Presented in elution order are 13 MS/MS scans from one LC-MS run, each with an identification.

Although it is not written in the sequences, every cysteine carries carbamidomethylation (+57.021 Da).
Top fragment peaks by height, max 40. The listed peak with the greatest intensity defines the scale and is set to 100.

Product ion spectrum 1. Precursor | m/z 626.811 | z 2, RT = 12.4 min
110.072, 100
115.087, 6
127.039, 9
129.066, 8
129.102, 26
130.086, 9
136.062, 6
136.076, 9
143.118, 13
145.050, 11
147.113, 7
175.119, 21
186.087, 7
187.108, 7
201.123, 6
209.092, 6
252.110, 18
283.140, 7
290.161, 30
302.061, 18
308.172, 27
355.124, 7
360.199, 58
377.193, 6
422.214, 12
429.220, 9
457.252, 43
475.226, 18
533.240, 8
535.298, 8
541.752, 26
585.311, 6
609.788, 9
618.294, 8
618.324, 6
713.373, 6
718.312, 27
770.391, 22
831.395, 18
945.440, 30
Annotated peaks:
| m/z | ion |
|---|---|
| 175.119 | y1 |
| 360.199 | y3 |
| 475.226 | y4 |
| 718.312 | y6 |
| 831.395 | y7 |
| 945.440 | y8 |
| 541.752 | y9++ |
| 308.172 | b3 |
| 422.214 | b4 |
| 535.298 | b5 |
| 533.240 | y9-NH3++ |
| 290.161 | b3-H2O |
| 143.118 | a2 |
| 618.294 | precursor-NH3++ |
| 186.087 | NA internal |
| 252.110 | HN internal |
| 110.072 | immonium H |
ID: GIHNLNEDNAR, 99%
Modifications: none

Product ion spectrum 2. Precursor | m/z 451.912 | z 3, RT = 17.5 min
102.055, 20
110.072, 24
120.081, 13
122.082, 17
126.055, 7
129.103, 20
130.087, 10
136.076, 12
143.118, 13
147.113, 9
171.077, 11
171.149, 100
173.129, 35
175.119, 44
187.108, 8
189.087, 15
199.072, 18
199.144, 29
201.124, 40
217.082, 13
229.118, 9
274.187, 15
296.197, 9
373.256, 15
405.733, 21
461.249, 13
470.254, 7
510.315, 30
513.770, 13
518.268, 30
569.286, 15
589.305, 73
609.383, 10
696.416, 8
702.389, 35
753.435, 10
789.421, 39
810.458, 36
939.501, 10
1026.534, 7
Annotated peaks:
| m/z | ion |
|---|---|
| 175.119 | y1 |
| 274.187 | y2 |
| 373.256 | y3 |
| 510.315 | y4 |
| 609.383 | y5 |
| 696.416 | y6 |
| 753.435 | y7 |
| 810.458 | y8 |
| 405.733 | y8++ |
| 939.501 | y9 |
| 470.254 | y9++ |
| 1026.534 | y10 |
| 513.770 | y10++ |
| 199.144 | b2 |
| 461.249 | y9-H2O++ |
| 569.286 | y11-H2O++ |
| 171.149 | a2 |
| 187.108 | SV internal |
| 189.087 | ES-CO internal |
| 199.072 | ES-H2O internal |
| 201.124 | VE-CO internal |
| 217.082 | ES internal |
| 229.118 | VE internal |
| 102.055 | immonium E |
| 110.072 | immonium H |
ID: VVESEGGSVHVVR, 99%
Modifications: none

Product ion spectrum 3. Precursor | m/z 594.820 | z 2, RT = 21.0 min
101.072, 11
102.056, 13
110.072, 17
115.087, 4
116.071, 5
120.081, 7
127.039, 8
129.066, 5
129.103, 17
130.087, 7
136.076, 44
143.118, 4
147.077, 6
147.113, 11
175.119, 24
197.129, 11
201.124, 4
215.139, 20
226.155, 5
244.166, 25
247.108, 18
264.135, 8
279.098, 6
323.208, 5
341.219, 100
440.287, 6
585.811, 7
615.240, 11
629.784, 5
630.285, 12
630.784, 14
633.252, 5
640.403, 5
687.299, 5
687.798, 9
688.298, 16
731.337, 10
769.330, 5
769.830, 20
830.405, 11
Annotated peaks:
| m/z | ion |
|---|---|
| 147.113 | y1 |
| 244.166 | y2 |
| 341.219 | y3 |
| 440.287 | y4 |
| 640.403 | y6 |
| 129.103 | y1-H2O |
| 130.087 | y1-NH3 |
| 226.155 | y2-H2O |
| 323.208 | y3-H2O |
| 633.252 | b5-NH3 |
| 731.337 | b6-H2O |
| 830.405 | b7-H2O |
| 101.072 | a1 |
| 264.135 | a2 |
| 585.811 | precursor-H2O++ |
| 197.129 | VP internal |
| 201.124 | TV internal |
| 102.056 | immonium E |
| 136.076 | immonium Y |
ID: QYEQTVVPPK, 99%
Modifications: none

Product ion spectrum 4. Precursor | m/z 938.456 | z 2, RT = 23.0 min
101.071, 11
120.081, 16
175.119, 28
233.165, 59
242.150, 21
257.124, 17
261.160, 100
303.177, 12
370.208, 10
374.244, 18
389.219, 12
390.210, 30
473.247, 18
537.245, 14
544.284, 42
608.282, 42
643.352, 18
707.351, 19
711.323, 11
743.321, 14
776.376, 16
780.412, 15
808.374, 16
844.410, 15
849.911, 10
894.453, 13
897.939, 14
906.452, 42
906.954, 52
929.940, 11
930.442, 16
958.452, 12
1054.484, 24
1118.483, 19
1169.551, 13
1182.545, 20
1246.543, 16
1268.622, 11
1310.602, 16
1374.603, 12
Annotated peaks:
| m/z | ion |
|---|---|
| 175.119 | y1 |
| 303.177 | y2 |
| 390.210 | y3 |
| 537.245 | y4 |
| 608.282 | y5 |
| 707.351 | y6 |
| 844.410 | y7 |
| 958.452 | y8 |
| 1118.483 | y9 |
| 1246.543 | y10 |
| 1374.603 | y11 |
| 808.374 | y13++ |
| 261.160 | b2 |
| 374.244 | b3 |
| 1169.551 | b9 |
| 1268.622 | b10 |
| 473.247 | y4-CH4SO |
| 544.284 | y5-CH4SO |
| 643.352 | y6-CH4SO |
| 780.412 | y7-CH4SO |
| 894.453 | y8-CH4SO |
| 1054.484 | y9-CH4SO |
| 1182.545 | y10-CH4SO |
| 1310.602 | y11-CH4SO |
| 743.321 | y12-NH3++ |
| 776.376 | y13-CH4SO++ |
| 233.165 | a2 |
| 906.452 | precursor-CH4SO++ |
| 929.940 | precursor-NH3++ |
| 242.150 | LQ internal |
| 257.124 | QQ internal |
| 370.208 | LQQ internal |
| 389.219 | FLQ internal |
| 101.071 | immonium Q |
| 120.081 | immonium F |
| 906.954 | precursor-CH4SO++ isotope |
| 930.442 | precursor-NH3++ isotope |
ID: IFLQQQCNHVAM(ox)SQR, 99%
Modifications: oxidation on M12

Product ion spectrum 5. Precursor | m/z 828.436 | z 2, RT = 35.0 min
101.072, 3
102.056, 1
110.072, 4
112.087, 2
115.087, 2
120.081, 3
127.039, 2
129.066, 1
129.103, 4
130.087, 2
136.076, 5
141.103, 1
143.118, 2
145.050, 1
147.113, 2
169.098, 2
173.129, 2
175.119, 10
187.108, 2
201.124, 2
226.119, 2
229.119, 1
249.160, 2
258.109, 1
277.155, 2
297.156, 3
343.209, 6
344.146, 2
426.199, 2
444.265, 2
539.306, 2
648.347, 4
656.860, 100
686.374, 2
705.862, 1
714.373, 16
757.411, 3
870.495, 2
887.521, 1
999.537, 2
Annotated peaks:
| m/z | ion |
|---|---|
| 175.119 | y1 |
| 343.209 | y3 |
| 887.521 | y8 |
| 444.265 | y8++ |
| 656.860 | y12++ |
| 714.373 | y13++ |
| 229.119 | b2 |
| 344.146 | b3 |
| 705.862 | b13++ |
| 539.306 | y5-NH3 |
| 686.374 | y6-NH3 |
| 757.411 | y7-NH3 |
| 870.495 | y8-NH3 |
| 999.537 | y9-NH3 |
| 648.347 | y12-NH3++ |
| 201.124 | a2 |
| 141.103 | PA-CO internal |
| 169.098 | PA internal |
| 258.109 | QE internal |
| 297.156 | PAQ internal |
| 426.199 | PAQE internal |
| 101.072 | immonium Q |
| 102.056 | immonium E |
| 112.087 | immonium R-NH3 |
| 120.081 | immonium F |
ID: LDDPAQELAFGRPAR, 90%
Modifications: none

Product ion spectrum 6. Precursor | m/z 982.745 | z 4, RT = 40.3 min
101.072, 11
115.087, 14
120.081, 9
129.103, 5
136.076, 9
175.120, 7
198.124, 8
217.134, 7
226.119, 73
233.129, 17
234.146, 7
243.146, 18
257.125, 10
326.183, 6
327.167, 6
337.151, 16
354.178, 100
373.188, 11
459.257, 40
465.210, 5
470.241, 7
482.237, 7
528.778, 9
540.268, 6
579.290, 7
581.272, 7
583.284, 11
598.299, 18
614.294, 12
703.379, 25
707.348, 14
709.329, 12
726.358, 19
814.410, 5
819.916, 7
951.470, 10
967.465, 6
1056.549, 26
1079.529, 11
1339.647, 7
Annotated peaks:
| m/z | ion |
|---|---|
| 234.146 | y2 |
| 459.257 | y4 |
| 703.379 | y6 |
| 1056.549 | y9 |
| 528.778 | y9++ |
| 819.916 | y14++ |
| 226.119 | b2 |
| 373.188 | b3 |
| 470.241 | b4 |
| 598.299 | b5 |
| 726.358 | b6 |
| 951.470 | b8 |
| 1079.529 | b9 |
| 1339.647 | b11 |
| 129.103 | y1-H2O |
| 814.410 | y7-NH3 |
| 581.272 | b5-NH3 |
| 709.329 | b6-NH3 |
| 101.072 | a1 |
| 198.124 | a2 |
| 257.125 | QQ internal |
| 327.167 | PQT internal |
| 354.178 | PQQ internal |
| 482.237 | QQPQ internal |
| 579.290 | PQQPQ internal |
| 583.284 | PQTQQ internal |
| 614.294 | PQQPY internal |
| 707.348 | PQQPQQ internal |
| 120.081 | immonium F |
| 136.076 | immonium Y |
ID: QPFPQQPQQPYPQQPQQPFPQTQQPQQPFPQSK, 90%
Modifications: none

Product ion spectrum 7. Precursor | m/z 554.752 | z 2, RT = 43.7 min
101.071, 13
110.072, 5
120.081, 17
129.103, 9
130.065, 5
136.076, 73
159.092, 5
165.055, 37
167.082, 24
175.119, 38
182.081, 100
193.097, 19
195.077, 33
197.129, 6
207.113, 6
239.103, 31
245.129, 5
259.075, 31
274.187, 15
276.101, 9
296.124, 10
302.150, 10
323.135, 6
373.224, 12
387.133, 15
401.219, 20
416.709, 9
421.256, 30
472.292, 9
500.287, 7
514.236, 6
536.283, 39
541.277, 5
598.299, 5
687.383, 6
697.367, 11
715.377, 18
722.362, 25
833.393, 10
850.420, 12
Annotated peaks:
| m/z | ion |
|---|---|
| 175.119 | y1 |
| 274.187 | y2 |
| 421.256 | y3 |
| 536.283 | y4 |
| 722.362 | y5 |
| 850.420 | y6 |
| 259.075 | b2 |
| 387.133 | b3 |
| 833.393 | y6-NH3 |
| 416.709 | y6-H2O++ |
| 195.077 | b2-CH4SO |
| 323.135 | b3-CH4SO |
| 101.071 | immonium Q |
| 120.081 | immonium F |
| 159.092 | immonium W |
ID: (pyro)-QM(ox)QWDFVR, 99%
Modifications: cyclisation to pyroglutamate on the N-terminus and oxidation on M2
Likely also present: VPFGVGTGVGGY [z=2] - y1 182.081, b2 197.129, y2 239.103, y3 296.124, b4 401.219, b5 500.287, b8 715.377

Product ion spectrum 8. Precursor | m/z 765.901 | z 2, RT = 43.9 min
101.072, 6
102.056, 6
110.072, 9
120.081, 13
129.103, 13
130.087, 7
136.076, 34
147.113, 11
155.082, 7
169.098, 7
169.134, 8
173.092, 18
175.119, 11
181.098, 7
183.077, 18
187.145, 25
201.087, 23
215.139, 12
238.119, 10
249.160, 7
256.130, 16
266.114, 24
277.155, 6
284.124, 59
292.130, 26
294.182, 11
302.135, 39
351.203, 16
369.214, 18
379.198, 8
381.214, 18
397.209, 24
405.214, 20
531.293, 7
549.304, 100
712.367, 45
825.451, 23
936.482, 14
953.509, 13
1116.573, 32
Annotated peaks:
| m/z | ion |
|---|---|
| 147.113 | y1 |
| 294.182 | y2 |
| 381.214 | y3 |
| 549.304 | y5 |
| 712.367 | y6 |
| 825.451 | y7 |
| 953.509 | y8 |
| 1116.573 | y9 |
| 201.087 | b2 |
| 302.135 | b3 |
| 129.103 | y1-H2O |
| 130.087 | y1-NH3 |
| 277.155 | y2-NH3 |
| 531.293 | y5-H2O |
| 936.482 | y8-NH3 |
| 183.077 | b2-H2O |
| 284.124 | b3-H2O |
| 397.209 | b4-H2O |
| 102.056 | a1 |
| 173.092 | a2 |
| 169.098 | PA internal |
| 187.145 | TI-CO internal |
| 215.139 | TI internal |
| 238.119 | PAS-H2O internal |
| 256.130 | PAS internal |
| 292.130 | YQ internal |
| 405.214 | IYQ internal |
| 101.072 | immonium Q |
| 120.081 | immonium F |
| 136.076 | immonium Y |
ID: EATIYQIYPASFK, 99%
Modifications: none

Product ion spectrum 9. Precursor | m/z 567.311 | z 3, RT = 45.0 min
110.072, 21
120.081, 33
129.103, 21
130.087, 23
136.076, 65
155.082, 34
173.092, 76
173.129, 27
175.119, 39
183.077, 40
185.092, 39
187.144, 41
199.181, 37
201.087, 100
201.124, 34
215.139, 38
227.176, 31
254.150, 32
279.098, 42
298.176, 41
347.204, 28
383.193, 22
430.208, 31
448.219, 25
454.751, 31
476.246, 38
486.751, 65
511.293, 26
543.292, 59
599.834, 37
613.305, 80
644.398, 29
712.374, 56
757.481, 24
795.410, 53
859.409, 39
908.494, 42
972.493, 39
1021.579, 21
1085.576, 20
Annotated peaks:
| m/z | ion |
|---|---|
| 175.119 | y1 |
| 347.204 | y3 |
| 476.246 | y4 |
| 613.305 | y5 |
| 712.374 | y6 |
| 859.409 | y7 |
| 430.208 | y7++ |
| 972.493 | y8 |
| 486.751 | y8++ |
| 1085.576 | y9 |
| 543.292 | y9++ |
| 599.834 | y10++ |
| 201.087 | b2 |
| 795.410 | y7-CH4SO |
| 908.494 | y8-CH4SO |
| 454.751 | y8-CH4SO++ |
| 1021.579 | y9-CH4SO |
| 511.293 | y9-CH4SO++ |
| 183.077 | b2-H2O |
| 383.193 | b4-H2O |
| 173.092 | a2 |
| 173.129 | VT-CO internal |
| 187.144 | TL-CO internal |
| 199.181 | LL-CO internal |
| 201.124 | VT internal |
| 215.139 | TL internal |
| 227.176 | LL internal |
| 110.072 | immonium H |
ID: EAVTTLLLM(ox)VHEATR, 99%
Modifications: oxidation on M9

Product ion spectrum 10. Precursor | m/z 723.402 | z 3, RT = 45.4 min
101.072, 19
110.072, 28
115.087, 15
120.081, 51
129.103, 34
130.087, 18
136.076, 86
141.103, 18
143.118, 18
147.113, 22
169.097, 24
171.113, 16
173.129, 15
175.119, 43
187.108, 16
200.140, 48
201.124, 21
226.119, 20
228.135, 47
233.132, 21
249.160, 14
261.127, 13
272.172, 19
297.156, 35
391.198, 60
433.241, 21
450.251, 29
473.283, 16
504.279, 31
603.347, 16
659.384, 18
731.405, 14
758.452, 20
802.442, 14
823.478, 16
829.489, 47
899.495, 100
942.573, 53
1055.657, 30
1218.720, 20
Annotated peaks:
| m/z | ion |
|---|---|
| 147.113 | y1 |
| 433.241 | y4 |
| 504.279 | y5 |
| 603.347 | y6 |
| 731.405 | y7 |
| 802.442 | y8 |
| 899.495 | y9 |
| 450.251 | y9++ |
| 129.103 | y1-H2O |
| 130.087 | y1-NH3 |
| 228.135 | GVA internal |
| 297.156 | PAQ internal |
| 101.072 | immonium Q |
ID: GSTGVAGLANSGLALPAQVASAQK, 90%
Modifications: none

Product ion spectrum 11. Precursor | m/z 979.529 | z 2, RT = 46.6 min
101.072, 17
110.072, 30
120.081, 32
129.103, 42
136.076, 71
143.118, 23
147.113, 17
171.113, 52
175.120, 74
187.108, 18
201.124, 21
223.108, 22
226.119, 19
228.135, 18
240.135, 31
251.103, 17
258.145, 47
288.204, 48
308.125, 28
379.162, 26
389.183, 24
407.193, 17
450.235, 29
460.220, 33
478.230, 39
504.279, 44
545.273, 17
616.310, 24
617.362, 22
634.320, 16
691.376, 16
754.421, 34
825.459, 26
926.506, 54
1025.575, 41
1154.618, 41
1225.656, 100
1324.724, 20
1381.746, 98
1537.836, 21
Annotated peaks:
| m/z | ion |
|---|---|
| 175.120 | y1 |
| 288.204 | y2 |
| 504.279 | y4 |
| 617.362 | y5 |
| 754.421 | y6 |
| 825.459 | y7 |
| 926.506 | y8 |
| 1025.575 | y9 |
| 1154.618 | y10 |
| 1225.656 | y11 |
| 1324.724 | y12 |
| 1381.746 | y13 |
| 691.376 | y13++ |
| 1537.836 | y15 |
| 171.113 | b2 |
| 258.145 | b3 |
| 478.230 | b5 |
| 634.320 | b7 |
| 240.135 | b3-H2O |
| 460.220 | b5-H2O |
| 616.310 | b7-H2O |
| 143.118 | a2 |
| 450.235 | a5 |
| 201.124 | VT internal |
| 223.108 | SY-CO internal |
| 228.135 | GVA internal |
| 251.103 | SY internal |
| 308.125 | SYG internal |
| 379.162 | ASYG internal |
| 407.193 | SYGV internal |
| 110.072 | immonium H |
| 136.076 | immonium Y |
ID: VASYGVGVAEVTAHISELR, 99%
Modifications: none

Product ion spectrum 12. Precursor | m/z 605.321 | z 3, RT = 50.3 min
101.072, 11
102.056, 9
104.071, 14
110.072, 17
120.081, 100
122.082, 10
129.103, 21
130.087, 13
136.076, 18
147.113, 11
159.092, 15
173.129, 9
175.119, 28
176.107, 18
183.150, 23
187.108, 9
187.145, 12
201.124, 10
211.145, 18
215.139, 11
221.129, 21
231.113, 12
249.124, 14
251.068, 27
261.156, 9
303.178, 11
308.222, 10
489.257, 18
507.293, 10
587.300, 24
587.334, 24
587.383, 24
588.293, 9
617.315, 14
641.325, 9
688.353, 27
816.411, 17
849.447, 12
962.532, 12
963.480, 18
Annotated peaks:
| m/z | ion |
|---|---|
| 175.119 | y1 |
| 303.178 | y3 |
| 489.257 | y4 |
| 617.315 | y5 |
| 688.353 | y6 |
| 816.411 | y7 |
| 963.480 | y8 |
| 641.325 | b8 |
| 101.072 | a2 |
| 102.056 | immonium E |
| 120.081 | immonium F |
| 159.092 | immonium W |
ID: AGEGAVGVPLFQAQWGAR, 90%
Modifications: none

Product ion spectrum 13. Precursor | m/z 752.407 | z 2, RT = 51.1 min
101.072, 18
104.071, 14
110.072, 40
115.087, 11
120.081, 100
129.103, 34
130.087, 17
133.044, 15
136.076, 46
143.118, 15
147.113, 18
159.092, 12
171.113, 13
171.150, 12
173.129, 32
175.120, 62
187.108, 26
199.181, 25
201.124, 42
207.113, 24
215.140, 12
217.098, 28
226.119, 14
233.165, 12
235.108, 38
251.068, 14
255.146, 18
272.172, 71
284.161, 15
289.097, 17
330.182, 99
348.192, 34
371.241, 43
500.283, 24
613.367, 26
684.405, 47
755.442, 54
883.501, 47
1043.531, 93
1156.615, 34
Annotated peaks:
| m/z | ion |
|---|---|
| 175.120 | y1 |
| 272.172 | y2 |
| 371.241 | y3 |
| 500.283 | y4 |
| 613.367 | y5 |
| 684.405 | y6 |
| 755.442 | y7 |
| 883.501 | y8 |
| 1043.531 | y9 |
| 1156.615 | y10 |
| 235.108 | b2 |
| 348.192 | b3 |
| 255.146 | y2-NH3 |
| 217.098 | b2-H2O |
| 330.182 | b3-H2O |
| 207.113 | a2 |
| 173.129 | SL-CO internal |
| 201.124 | SL internal |
| 289.097 | CQ internal |
| 101.072 | immonium Q |
| 120.081 | immonium F |
| 133.044 | immonium C(cam) |
ID: FSLLCQAALEVPR, 99%
Modifications: only the fixed ones

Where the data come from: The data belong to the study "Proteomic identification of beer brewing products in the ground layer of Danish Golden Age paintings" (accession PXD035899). Canvas samples extracted in GuHCl/TCEP/CAA/Tris at 80°C, LysC then trypsin digestion, C18 stage-tip cleanup; nanoLC C18 77 min gradient, DDA on Q Exactive HF (pilot top12, main top10) or Q Exactive HF-X. Experimental condition: material: painting ground layer (canvas). Protease: trypsin. Precursors were fragmented using HCD; instrument: Q Exactive HF.